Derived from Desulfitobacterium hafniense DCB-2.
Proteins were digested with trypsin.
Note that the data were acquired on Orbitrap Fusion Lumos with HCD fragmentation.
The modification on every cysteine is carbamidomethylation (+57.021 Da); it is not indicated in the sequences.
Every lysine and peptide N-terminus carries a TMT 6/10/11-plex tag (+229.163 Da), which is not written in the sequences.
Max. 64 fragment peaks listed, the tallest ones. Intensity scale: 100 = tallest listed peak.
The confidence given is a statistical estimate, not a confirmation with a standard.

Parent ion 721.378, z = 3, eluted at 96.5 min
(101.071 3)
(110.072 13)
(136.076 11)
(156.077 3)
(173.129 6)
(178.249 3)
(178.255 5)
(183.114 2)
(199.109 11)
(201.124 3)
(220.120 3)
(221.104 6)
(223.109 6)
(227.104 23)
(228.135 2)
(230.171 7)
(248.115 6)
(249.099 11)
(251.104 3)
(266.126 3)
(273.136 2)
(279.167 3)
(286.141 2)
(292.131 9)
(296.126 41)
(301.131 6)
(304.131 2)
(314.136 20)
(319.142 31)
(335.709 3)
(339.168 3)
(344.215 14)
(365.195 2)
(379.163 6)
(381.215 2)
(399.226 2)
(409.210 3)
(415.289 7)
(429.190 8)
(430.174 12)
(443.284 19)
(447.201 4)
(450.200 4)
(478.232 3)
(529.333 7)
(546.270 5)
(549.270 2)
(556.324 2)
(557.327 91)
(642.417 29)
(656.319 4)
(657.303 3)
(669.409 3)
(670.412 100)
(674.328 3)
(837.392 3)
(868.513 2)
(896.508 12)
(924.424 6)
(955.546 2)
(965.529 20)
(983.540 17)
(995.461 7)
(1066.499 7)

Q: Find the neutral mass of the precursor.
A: Using (m/z − 1.00728) × 3, the mass is 2161.112 Da.

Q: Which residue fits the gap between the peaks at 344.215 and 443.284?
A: A residue mass of 99.068, that of valine (V), matches the observed gap of 99.069.

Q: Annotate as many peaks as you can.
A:
319.14 y2
447.20 y3
546.27 y4
674.33 y5
837.39 y6
924.42 y7
995.46 y8
1066.50 y9
344.22 b1
443.28 b2
557.33 b3
670.41 b4
896.51 b6
983.54 b7
301.13 y2-H2O
429.19 y3-H2O
430.17 y3-NH3
657.30 y5-NH3
965.53 b7-H2O
415.29 a2
529.33 a3
642.42 a4
868.51 a6
955.55 a7
173.13 internal-SI-CO
183.11 internal-SI-H2O
199.11 internal-PE-CO
201.12 internal-SI
223.11 internal-SY-CO
227.10 internal-PE
228.14 internal-NI
251.10 internal-SY
266.13 internal-QH
292.13 internal-YQ
296.13 internal-PES-H2O
314.14 internal-PES
365.20 internal-VQH
379.16 internal-SYQ
450.20 internal-ASYQ
478.23 internal-SYQV
101.07 Imm-Q
110.07 Imm-H
136.08 Imm-Y
230.17 tag ion

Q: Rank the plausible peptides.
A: NVNIPESIAASYQVQHY [0.99]

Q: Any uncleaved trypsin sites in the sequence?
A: No site was missed.